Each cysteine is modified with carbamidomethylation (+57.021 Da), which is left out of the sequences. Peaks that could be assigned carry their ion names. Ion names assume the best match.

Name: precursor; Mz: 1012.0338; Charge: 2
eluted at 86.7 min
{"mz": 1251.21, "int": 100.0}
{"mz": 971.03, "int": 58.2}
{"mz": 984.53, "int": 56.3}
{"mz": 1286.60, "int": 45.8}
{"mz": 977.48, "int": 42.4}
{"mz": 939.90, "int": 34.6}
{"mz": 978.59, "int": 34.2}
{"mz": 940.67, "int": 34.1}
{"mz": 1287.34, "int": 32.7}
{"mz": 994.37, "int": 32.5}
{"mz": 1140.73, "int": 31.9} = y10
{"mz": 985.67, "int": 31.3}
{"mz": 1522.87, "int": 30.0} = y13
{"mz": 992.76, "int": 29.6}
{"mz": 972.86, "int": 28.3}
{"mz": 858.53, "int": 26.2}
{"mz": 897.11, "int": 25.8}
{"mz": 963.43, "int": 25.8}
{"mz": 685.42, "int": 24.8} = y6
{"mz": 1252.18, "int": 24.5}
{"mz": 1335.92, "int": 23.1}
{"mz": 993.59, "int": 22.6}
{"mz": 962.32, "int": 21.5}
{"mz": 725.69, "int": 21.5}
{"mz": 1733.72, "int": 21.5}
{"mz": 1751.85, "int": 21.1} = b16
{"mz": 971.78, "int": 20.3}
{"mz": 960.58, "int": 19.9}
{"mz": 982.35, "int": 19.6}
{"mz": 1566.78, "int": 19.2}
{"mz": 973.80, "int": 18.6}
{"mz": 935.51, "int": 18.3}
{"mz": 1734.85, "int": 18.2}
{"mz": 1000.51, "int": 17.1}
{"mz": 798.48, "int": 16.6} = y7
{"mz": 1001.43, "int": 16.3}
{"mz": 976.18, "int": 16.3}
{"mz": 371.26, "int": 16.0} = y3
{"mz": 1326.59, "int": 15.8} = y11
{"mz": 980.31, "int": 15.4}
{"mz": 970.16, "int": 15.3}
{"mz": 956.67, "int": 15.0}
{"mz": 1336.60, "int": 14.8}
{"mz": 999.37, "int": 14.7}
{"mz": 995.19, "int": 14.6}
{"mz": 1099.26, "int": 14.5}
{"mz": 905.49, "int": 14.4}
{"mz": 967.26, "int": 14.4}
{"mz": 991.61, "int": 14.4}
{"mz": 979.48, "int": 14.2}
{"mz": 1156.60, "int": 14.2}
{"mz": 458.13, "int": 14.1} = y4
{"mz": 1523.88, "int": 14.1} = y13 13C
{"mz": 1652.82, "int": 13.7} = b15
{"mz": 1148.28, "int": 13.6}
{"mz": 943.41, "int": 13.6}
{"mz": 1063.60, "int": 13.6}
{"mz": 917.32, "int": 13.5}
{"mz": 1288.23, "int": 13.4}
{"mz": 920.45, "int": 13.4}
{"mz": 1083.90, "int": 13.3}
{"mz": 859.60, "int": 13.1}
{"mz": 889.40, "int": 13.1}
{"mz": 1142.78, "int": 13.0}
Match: ASDLNPVWNEVLNLSVPR
Chance of being right: 0.99
Modified residues: none
Formula: C90H143N25O28
Explained intensity: 14%
Observed mass: 2022.053 Da
Stretches of unproven order: A1-N5, P6-V7, N9-V11, N13-L14, P17-R18

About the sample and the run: Digestion protease: trypsin. These are CID spectra. Fragment tolerance: 0.5 m/z.